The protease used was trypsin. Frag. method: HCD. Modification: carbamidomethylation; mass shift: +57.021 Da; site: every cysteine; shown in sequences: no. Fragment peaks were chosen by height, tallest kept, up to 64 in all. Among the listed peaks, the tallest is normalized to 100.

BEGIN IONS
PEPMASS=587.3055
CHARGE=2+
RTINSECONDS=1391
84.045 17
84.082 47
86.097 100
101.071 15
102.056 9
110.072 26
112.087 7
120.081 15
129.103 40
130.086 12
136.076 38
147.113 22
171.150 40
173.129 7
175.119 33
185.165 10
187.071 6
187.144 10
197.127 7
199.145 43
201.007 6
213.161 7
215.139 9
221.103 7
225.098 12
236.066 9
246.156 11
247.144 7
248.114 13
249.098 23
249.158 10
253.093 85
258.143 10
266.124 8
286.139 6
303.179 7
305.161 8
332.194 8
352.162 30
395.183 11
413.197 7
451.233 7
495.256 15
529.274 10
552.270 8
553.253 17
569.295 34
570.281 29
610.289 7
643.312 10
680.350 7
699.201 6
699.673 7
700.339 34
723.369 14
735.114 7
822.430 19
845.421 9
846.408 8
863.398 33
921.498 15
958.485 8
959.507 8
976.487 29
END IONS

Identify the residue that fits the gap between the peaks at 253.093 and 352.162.
The difference is 99.069, which corresponds to valine (V), residue mass 99.068.

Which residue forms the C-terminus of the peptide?
Lysine, K.

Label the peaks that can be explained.
84.045 is Q-NH3 immonium; 84.082 is K-NH3 immonium; 86.097 is L/I immonium; 101.071 is Q immonium; 110.072 is H immonium; 129.103 is y1-H2O; 130.086 is y1-NH3; 136.076 is Y immonium; 147.113 is y1; 225.098 is a2; 253.093 is b2; 258.143 is y2-NH3; 332.194 is y3; 352.162 is b3; 451.233 is b4; 495.256 is y4; 610.289 is y5; 723.369 is y6; 822.430 is y7; 921.498 is y8

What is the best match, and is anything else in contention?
{"DHVVLDYGQK": "90%"}

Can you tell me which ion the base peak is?
The identity of the m/z 86.097 peak is L/I immonium: the immonium ion of leucine or isoleucine.

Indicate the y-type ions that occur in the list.
y1, y3, y4, y5, y6, y7 and y8.